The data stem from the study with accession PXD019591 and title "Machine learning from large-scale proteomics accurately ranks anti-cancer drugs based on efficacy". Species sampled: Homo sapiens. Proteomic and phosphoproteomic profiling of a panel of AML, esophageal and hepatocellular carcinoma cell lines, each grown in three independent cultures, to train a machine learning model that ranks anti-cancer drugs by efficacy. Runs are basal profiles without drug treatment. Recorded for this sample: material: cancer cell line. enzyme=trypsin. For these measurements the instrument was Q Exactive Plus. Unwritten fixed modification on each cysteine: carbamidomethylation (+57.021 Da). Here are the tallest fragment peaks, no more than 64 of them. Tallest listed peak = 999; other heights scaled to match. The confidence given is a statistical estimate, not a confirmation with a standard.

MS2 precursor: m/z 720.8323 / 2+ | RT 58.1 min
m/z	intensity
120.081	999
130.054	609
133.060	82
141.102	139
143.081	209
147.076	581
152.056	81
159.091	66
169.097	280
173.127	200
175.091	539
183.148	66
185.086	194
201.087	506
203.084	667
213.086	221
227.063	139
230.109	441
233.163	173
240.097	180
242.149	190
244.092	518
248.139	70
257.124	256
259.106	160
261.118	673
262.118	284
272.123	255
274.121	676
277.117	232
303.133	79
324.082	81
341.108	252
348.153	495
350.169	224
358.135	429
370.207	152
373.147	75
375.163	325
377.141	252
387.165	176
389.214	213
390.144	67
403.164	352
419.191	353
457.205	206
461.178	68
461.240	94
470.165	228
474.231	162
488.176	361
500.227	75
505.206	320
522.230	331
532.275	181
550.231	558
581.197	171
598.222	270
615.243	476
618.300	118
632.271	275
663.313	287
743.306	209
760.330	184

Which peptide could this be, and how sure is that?
MAAEFIQQFNNQ
Confidence in the match: 99%

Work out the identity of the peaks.
imm. F = 120.081 | int(AA) = 143.081 | y(1) = 147.076 | a(2) = 175.091 | int(AE) = 201.087 | b(2) = 203.084 | int(IQ) = 242.149 | y(2)-17 = 244.092 | int(QQ) = 257.124 | int(EF-18) = 259.106 | y(2) = 261.118 | int(FN) = 262.118 | int(AAE) = 272.123 | b(3) = 274.121 | int(EF) = 277.117 | int(AEF) = 348.153 | y(3)-17 = 358.135 | int(IQQ) = 370.207 | y(3) = 375.163 | int(FIQ) = 389.214 | b(4) = 403.164 | int(AAEF) = 419.191 | int(AEFI) = 461.240 | y(4)-17 = 505.206 | y(4) = 522.230 | b(5) = 550.231 | b(6) = 663.313